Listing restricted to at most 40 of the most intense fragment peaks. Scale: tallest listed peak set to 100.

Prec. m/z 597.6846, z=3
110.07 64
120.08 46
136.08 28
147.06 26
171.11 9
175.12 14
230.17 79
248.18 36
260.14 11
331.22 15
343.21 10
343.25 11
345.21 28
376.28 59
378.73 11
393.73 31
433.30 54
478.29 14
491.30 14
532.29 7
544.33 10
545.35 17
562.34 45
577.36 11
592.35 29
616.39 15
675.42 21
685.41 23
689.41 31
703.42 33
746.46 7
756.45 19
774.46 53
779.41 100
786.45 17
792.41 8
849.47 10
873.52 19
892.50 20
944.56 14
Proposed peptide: [TMT6plex]-TFVSDLLPPTDK[TMT6plex] (confident, 99%)
Mods: a TMT 6/10/11-plex tag on the N-terminus and a TMT 6/10/11-plex tag on K12; Elemental formula: C77[13C]8H137N15[15N]2O24; Mass error: +4.9 ppm; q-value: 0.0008; Organism: Homo sapiens; Order not shown by the fragments: S4-D5
Annotation: 120.08 F immonium | 230.17 cleaved tag | 331.22 b1 | 345.21 y4++ | 376.28 y1 | 393.73 y5++ | 478.29 b2 | 491.30 y2 | 577.36 b3 | 592.35 y3 | 689.41 y4 | 779.41 b5 | 786.45 y5 | 892.50 b6

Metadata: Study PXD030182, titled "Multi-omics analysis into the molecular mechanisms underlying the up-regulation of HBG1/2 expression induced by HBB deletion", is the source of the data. Biological source: Homo sapiens. Sample details: strain: HUDEP2; material: cells; mixed conditions: wild type and HBB knockout. Proteolytic enzyme: trypsin. Instrument: LTQ Orbitrap; fragmentation: HCD.